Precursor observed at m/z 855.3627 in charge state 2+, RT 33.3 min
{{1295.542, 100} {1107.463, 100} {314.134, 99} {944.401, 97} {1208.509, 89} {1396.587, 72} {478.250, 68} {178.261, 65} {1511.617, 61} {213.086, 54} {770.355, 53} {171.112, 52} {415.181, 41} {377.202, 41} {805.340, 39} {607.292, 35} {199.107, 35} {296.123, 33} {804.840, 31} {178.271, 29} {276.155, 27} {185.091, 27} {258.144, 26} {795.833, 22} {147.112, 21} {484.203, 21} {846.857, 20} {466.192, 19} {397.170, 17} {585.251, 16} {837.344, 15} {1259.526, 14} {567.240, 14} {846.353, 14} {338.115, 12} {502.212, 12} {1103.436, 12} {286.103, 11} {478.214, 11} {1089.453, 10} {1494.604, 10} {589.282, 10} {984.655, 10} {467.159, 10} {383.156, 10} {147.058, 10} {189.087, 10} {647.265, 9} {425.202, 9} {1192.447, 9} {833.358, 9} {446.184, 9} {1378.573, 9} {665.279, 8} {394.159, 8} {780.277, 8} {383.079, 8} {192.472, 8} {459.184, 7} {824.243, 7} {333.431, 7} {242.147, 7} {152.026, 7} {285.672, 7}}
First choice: TPDTSTYC(+71.04)YETTEK
Reliability: 90%
Molecular formula: C72H108N16O30S
Explained intensity: 81%
Bond coverage: 13 of 13
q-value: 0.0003
Source protein: Microtubule associated protein 1B (MAP1B, A0A096NBM8)
Precursor neutral mass: 1708.711 Da
Peak identities:
* 147.112 = y1
* 171.112 = a2
* 185.091 = int. PD-CO
* 189.087 = int. TS
* 199.107 = b2
* 213.086 = int. PD
* 258.144 = y2-H2O
* 276.155 = y2
* 296.123 = b3-H2O
* 314.134 = b3
* 338.115 = int. YC(+71.04)
* 377.202 = y3
* 394.159 = int. YET
* 397.170 = b4-H2O
* 415.181 = b4
* 467.159 = int. C(+71.04)YE
* 478.250 = y4
* 484.203 = b5-H2O
* 502.212 = b5
* 585.251 = b6-H2O
* 589.282 = y5-H2O
* 607.292 = y5
* 665.279 = int. PDTSTY
* 770.355 = y6
* 795.833 = y13-H2O^2
* 804.840 = y13^2
* 805.340 = y13^2+i
* 846.353 = prec-H2O^2
* 846.857 = prec-NH3^2
* 944.401 = y7
* 1089.453 = y8-H2O
* 1103.436 = b9
* 1107.463 = y8
* 1208.509 = y9
* 1295.542 = y10
* 1378.573 = y11-H2O
* 1396.587 = y11
* 1511.617 = y12

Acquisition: Baboons were injected in the striatum with small or large alpha-synuclein proteopathic seeds purified from Parkinson's disease brains to study prion-like spreading in primates. Proteomics of the putamen (local) and entorhinal cortex (distant) was performed to assess temporal and spatial responses to seed injection. Sample conditions: organism: Papio (baboon). Peptides were generated by digestion with trypsin. The mass spectrometer used was Orbitrap Fusion Lumos, with HCD as the fragmentation method.